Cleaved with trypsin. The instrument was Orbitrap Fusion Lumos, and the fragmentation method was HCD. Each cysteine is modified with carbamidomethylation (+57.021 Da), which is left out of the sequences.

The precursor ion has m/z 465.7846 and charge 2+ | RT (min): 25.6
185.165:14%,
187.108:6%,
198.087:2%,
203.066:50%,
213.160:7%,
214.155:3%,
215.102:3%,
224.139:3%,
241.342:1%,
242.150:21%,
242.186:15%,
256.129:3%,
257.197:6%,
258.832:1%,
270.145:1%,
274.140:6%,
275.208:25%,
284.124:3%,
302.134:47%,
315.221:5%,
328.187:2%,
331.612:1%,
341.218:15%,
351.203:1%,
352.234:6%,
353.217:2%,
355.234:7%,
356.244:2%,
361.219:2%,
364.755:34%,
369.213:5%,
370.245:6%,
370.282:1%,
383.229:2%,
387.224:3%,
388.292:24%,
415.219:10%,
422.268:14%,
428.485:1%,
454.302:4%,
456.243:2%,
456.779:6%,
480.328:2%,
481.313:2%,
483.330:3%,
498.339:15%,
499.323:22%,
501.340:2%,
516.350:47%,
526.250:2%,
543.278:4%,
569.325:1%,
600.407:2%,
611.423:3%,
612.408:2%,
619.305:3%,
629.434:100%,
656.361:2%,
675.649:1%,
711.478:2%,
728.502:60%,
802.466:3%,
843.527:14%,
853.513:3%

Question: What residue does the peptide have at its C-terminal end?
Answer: Lysine (K).

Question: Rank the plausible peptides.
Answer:
1. SDVIQLKK, high, 99%

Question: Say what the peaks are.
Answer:
  629.434 y5
  728.502 y6
  203.066 b2
  516.350 y4
  302.134 b3
  364.755 y6²⁺
  275.208 y2
  388.292 y3
  499.323 y4-NH3
  242.150 int. IQ
  341.218 int. VIQ
  242.186 int. LK
  498.339 y4-H2O
  185.165 int. VI-CO
  422.268 y7²⁺
  843.527 y7
  415.219 b4
  213.160 int. VI
  355.234 int. IQL
  187.108 int. DV-CO
  456.779 prec-H2O²⁺
  274.140 a3
  257.197 y2-H2O
  370.245 int. QLK
  315.221 y5²⁺
  543.278 b5
  454.302 int. VIQL
  215.102 int. DV
  483.330 int. IQLK
  387.224 a4
  214.155 int. IQ-CO
  284.124 b3-H2O
  526.250 b5-NH3
  656.361 b6
  456.243 int. DVIQ
  356.244 y6-NH3²⁺
  328.187 int. DVI
  711.478 y6-NH3
  612.408 y5-NH3
  370.282 y3-H2O

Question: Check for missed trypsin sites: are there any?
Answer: The missed-cleavage count is 1, with no cut after K7.

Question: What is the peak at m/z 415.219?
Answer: At m/z 415.219 the ion is b4, which denotes the first 4 residues (SDVI), charge 1+.

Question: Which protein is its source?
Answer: Protein disulfide-isomerase (CTHT_0067360, G0SGS2, Chaetomium thermophilum), residues 21 to 28.

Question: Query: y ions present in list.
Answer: y2, y3, y4, y5, y6 and y7.